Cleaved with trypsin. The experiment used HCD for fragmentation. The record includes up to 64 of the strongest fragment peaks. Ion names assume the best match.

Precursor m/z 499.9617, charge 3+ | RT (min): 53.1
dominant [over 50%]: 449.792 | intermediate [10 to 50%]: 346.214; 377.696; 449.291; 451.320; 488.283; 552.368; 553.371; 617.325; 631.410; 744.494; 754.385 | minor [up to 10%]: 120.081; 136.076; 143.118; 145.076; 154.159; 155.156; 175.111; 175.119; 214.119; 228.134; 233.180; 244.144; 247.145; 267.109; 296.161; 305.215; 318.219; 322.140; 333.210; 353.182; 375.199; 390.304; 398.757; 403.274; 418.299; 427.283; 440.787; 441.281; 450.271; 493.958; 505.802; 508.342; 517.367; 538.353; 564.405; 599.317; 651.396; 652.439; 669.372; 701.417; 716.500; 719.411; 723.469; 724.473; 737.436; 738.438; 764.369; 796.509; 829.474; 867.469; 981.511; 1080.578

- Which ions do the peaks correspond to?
  175.119 = y1, 375.199 = y3, 488.283 = y4, 617.325 = y5, 754.385 = y6, 377.696 = y6++, 867.469 = y7, 981.511 = y8, 1080.578 = y9, 418.299 = b1, 517.367 = b2, 631.410 = b3, 744.494 = b4, 441.281 = b5++, 505.802 = b6++, 599.317 = y5-H2O, 390.304 = a1, 716.500 = a4, 493.958 = precursor-H2O+++, 305.215 = cleaved tag

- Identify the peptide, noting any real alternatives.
  [TMTpro]-IVNIHELAER
Est. probability: 99%
Other possibilities: none found

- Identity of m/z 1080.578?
  Ion y9 is the peak at m/z 1080.578: the last 9 residues (VNIHELAER), charge 1+.

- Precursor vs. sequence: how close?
  The error is -0.2 ppm, given a calculated m/z of 499.9618.

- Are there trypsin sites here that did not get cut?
  It has none.